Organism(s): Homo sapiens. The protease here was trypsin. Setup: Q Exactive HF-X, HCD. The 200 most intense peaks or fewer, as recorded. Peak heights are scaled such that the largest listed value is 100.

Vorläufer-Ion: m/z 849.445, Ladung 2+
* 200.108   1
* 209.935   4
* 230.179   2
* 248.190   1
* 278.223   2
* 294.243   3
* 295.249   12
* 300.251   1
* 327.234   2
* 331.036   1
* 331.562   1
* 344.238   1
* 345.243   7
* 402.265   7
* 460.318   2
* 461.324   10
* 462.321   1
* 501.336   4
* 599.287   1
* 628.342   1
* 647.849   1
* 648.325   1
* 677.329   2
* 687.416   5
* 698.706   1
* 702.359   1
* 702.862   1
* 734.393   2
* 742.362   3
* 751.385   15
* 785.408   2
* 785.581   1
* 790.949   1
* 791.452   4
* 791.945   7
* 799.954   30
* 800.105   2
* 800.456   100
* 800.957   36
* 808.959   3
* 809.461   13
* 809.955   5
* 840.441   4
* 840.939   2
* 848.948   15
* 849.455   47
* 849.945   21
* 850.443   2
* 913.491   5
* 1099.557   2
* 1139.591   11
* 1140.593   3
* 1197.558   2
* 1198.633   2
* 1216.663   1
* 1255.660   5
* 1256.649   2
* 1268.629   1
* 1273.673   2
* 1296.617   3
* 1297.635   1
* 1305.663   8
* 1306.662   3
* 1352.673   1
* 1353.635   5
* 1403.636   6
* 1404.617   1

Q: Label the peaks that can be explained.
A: 248.19 y2 +PK[+4.0251], 345.24 y3 +P, 402.27 y4 +G, 501.34 y5 +V, 913.49 y9, 1139.59 y11 +PE, 1403.64 y13 +PS[+79.9663], 295.25 b2 +R[+6.0201]K[+4.0251], 785.41 b6, 1197.56 b10, 599.29 b10(2+), 1296.62 b11 +V, 1353.64 b12 +G, 677.33 b12(2+), 230.18 y2-H2O, 327.23 y3-H2O, 1305.66 y13-H3PO4, 278.22 b2-NH3, 461.32 b4-H3PO4, 687.42 b6-H3PO4, 1099.56 b10-H3PO4, 1198.63 b11-H3PO4, 1255.66 b12-H3PO4, 628.34 b12-H3PO4(2+), 1268.63 a11, 800.46 precursor-H3PO4(2+), 840.44 precursor-H2O(2+), 800.96 precursor-H3PO4(2+)+i, 840.94 precursor-H2O(2+)+i, 1140.59 y11+i, 1306.66 y13-H3PO4+i

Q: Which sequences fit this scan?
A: R[+6.0201]K[+4.0251]PS[+79.9663]PEPEGEVGPPK[+4.0251]
Posterior probability: 0.98

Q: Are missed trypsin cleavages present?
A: No missed sites.